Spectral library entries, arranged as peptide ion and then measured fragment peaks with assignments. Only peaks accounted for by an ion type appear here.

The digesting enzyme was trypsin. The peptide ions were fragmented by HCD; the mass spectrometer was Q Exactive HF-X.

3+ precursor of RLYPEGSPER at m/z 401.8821
136.078 19 imm. Y
175.122 25 y1
199.111 8 internal PE-CO
201.112 17 y3^2
227.106 11 internal PE
242.200 3 a2
264.136 4 y5-H2O^2
265.662 4 b4^2
270.196 17 b2
304.167 5 y2
377.189 6 y7-H2O^2
384.198 9 y3-NH3
386.192 3 y7^2
405.268 17 a3
433.262 100 b3
488.252 7 y4
527.264 10 y5-H2O
545.275 44 y5
631.366 3 a5
656.311 13 y6-H2O
659.362 9 b5
716.383 14 b6
Probability correct: 0.99

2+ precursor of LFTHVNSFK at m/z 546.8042
110.073 13 imm. H
120.083 28 imm. F
129.104 100 y1-H2O
130.088 12 y1-NH3
147.115 24 y1
233.168 24 a2
261.164 11 b2
276.176 10 y2-H2O
366.200 10 y6^2
416.726 15 y7^2
490.259 9 y8^2
495.264 7 y4
594.333 10 y5
731.393 11 y6
832.443 18 y7
Probability correct: 0.99

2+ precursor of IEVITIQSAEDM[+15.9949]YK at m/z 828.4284
102.057 6 imm. E
129.105 5 y1-H2O
136.078 9 imm. Y
147.115 8 y1
185.168 9 internal VI-CO
213.163 5 internal VI
215.142 44 a2
243.138 100 b2
314.212 7 a3
342.207 58 b3
427.301 5 a4
443.258 5 internal EVIT
455.294 5 b4
538.332 18 b5-H2O
556.343 6 b5
572.245 6 y4
701.290 6 y5
772.330 7 y6
795.364 7 y7-CH4SO
859.362 20 y7
923.422 6 y8-CH4SO
969.411 5 y8-H2O
970.396 14 y8-NH3
987.421 16 y8
1100.510 14 y9
1137.559 12 y10-CH4SO
1201.559 26 y10
1250.642 6 y11-CH4SO
1314.650 10 y11
Probability correct: 0.99

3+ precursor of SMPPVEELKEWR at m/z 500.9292
175.121 6 y1
191.088 52 a2
219.083 13 b2
361.203 27 y2
366.219 10 y5^2
395.887 10 y9^3
428.238 65 y10^3
490.248 12 y3
544.797 6 y8^2
552.273 8 internal PPVEE
593.326 66 y9^2
618.343 10 y4
641.853 100 y10^2
731.430 5 y5
989.519 14 y7
1088.591 6 y8
1185.635 8 y9
Probability correct: 0.99